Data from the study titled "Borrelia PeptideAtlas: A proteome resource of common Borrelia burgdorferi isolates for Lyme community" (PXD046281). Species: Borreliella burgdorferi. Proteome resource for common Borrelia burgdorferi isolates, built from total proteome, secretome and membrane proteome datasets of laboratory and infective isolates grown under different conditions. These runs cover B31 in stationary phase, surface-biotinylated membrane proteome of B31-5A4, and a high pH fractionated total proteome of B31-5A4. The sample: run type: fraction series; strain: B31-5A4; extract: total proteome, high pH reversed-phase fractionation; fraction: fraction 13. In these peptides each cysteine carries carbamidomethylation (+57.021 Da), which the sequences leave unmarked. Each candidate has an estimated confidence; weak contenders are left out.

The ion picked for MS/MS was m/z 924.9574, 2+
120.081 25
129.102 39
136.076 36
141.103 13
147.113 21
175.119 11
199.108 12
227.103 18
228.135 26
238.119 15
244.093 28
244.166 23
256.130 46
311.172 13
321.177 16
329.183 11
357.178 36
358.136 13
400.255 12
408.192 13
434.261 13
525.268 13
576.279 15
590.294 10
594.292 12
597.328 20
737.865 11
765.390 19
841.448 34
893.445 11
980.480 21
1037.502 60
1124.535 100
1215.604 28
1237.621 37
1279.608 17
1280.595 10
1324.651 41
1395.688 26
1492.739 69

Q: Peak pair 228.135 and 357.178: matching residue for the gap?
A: The residue mass of glutamate (E) is 129.043, which matches the gap of 129.043.

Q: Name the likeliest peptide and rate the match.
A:
  INENVSGFM(+15.99)PFYLSSK, probability 90%

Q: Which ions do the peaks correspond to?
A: y1 (147.113), y3 (321.177), y4 (434.261), y5 (597.328), y7 (841.448), y11 (1279.608), b2 (228.135), b3 (357.178), y1-H2O (129.102), y11-CH4SO (1215.604), a3 (329.183), internal-NEN (358.136), internal-PFY (408.192), imm F (120.081), imm Y (136.076), y11 isotope (1280.595)

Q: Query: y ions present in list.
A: y1, y3, y4, y5, y7 and y11.

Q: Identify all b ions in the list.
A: b2 and b3.

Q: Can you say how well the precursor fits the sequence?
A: Error in ppm: +12.9 (calculated m/z 924.9455).